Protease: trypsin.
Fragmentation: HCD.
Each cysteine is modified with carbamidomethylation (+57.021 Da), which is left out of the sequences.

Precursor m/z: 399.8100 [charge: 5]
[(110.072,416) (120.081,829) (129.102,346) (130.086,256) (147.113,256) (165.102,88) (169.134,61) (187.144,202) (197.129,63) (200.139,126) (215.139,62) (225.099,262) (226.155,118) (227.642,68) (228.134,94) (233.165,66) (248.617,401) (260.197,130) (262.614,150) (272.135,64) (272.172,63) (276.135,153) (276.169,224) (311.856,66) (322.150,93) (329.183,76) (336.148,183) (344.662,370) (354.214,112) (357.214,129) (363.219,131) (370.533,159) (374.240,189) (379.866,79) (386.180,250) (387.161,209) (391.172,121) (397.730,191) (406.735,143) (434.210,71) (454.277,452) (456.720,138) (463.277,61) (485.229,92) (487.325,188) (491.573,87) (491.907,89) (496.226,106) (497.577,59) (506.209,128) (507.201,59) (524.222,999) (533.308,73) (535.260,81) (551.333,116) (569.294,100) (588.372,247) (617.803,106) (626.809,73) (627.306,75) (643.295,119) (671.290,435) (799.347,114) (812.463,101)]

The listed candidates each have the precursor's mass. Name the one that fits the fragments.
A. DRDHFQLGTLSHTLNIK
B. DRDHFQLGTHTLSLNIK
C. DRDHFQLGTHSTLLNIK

Candidate A.

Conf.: high, 90%
Peaks accounted for:
110.072: immonium H
120.081: immonium F
129.102: y1-H2O
130.086: y1-NH3
147.113: y1
187.144: int. TL-CO
197.129: int. TL-H2O
200.139: int. LN-CO
215.139: int. TL
225.099: int. SH
228.134: int. LN
260.197: y2
262.614: b4 2+
272.135: b2
276.135: int. FQ
329.183: int. TLN
336.148: b5 2+
354.214: y6-H2O 2+
357.214: y3-NH3
363.219: y6 2+
374.240: y3
387.161: b3
391.172: b6-H2O 2+
397.730: y7-H2O 2+
406.735: y7 2+
456.720: b7 2+
463.277: y8 2+
485.229: b8 2+
487.325: y4
496.226: a4
506.209: b4-H2O
524.222: b4
533.308: y10-H2O 2+
588.372: y5
626.809: b11-H2O 2+
627.306: b11-H2O 2+ 13C
643.295: a5
671.290: b5
799.347: b6
812.463: y7